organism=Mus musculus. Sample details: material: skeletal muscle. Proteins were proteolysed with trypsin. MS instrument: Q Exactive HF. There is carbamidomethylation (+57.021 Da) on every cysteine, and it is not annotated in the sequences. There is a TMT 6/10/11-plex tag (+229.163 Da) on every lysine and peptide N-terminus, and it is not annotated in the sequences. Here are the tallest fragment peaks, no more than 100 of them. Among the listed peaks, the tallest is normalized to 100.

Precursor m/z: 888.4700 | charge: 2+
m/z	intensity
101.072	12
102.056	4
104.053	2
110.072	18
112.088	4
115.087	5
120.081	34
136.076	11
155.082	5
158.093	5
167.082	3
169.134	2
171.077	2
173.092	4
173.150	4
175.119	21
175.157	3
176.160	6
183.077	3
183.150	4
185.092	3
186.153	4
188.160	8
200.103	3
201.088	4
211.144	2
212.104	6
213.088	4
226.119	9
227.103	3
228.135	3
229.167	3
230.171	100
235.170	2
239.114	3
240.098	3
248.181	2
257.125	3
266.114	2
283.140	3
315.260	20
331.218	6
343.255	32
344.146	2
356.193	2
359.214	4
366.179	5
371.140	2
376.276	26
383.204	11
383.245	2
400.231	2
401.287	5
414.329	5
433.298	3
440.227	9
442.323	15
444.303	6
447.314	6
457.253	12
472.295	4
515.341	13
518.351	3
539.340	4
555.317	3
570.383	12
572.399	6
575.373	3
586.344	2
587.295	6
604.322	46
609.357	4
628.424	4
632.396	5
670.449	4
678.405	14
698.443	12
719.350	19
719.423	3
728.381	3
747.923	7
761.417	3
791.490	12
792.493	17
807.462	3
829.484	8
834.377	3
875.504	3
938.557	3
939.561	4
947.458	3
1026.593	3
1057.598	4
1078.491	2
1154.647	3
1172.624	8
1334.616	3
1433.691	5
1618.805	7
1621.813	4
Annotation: 175.12 = y1, 400.23 = y3, 457.25 = y4, 604.32 = y5, 719.35 = y6, 834.38 = y7, 947.46 = y8, 1334.62 = y11, 1433.69 = y12, 343.26 = b1, 442.32 = b2, 570.38 = b3, 698.44 = b4, 829.48 = b5, 1057.60 = b7, 1172.62 = b8, 158.09 = y1-NH3, 383.20 = y3-NH3, 440.23 = y4-NH3, 587.30 = y5-NH3, 315.26 = a1, 414.33 = a2, 670.45 = a4, 283.14 = int(GPQ), 344.15 = int(LDD), 356.19 = int(VQQ), 101.07 = imm. Q, 104.05 = imm. M, 112.09 = imm. R-NH3, 120.08 = imm. F, 230.17 = cleaved tag
Peptide matches:
* LVQQMLDDFGPQR, 0.99
Modified residues: only the fixed ones
Molecular formula: C75[13C]4H127N20[15N]O23S
Theoretical neutral mass: 1774.9239 Da
Share of listed intensity explained: 55%
Bonds covered: 11 of 12
Taxon: Mus musculus
Precursor neutral mass: 1774.925 Da